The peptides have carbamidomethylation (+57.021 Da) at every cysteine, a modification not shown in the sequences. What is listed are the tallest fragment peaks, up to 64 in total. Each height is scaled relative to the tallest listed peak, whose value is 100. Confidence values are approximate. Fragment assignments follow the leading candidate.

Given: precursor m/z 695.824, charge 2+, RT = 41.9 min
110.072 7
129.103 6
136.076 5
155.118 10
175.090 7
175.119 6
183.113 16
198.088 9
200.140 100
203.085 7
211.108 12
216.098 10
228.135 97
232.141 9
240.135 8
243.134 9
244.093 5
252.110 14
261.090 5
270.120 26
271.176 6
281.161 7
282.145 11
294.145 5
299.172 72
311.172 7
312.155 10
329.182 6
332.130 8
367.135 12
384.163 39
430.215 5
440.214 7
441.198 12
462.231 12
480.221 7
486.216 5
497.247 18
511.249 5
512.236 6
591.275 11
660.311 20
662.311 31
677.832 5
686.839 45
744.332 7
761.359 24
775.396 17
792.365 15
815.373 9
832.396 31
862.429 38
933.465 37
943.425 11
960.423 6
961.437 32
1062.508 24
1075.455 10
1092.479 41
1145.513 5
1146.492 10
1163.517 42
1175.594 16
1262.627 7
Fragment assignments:
a2	200.140
b2	228.135
b3	299.172
y10	1163.517
y9	1092.479
y3	384.163
y8	961.437
y7	832.396
y2	270.120
y6	761.359
y5	660.311
y4	497.247
y2-H2O	252.110
y3-NH3	367.135
b2-NH3	211.108
y8-H2O	943.425
b3-NH3	282.145
y10-NH3	1146.492
y9-NH3	1075.455
y7-NH3	815.373
internal AME	332.130
internal AM	203.085
H immonium	110.072
internal AM-CO	175.090
b3-H2O	281.161
y6-NH3	744.332
y4-NH3	480.221
a3	271.176
Y immonium	136.076
y10-H2O	1145.513
internal ME	261.090
b4	430.215
Call: NLAMEATYINHN
Match confidence: 99%
Modified residues: none; Formula: C59H91N17O20S; Share of listed intensity explained: 63%; Source protein: Eukaryotic translation initiation factor 3 subunit D (EIF3D, O15371); Observed mass: 1389.633 Da; Stretches of unproven order: N1-L2, H11-N12

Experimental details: The sample was prepared from Homo sapiens. Fragmentation method: HCD.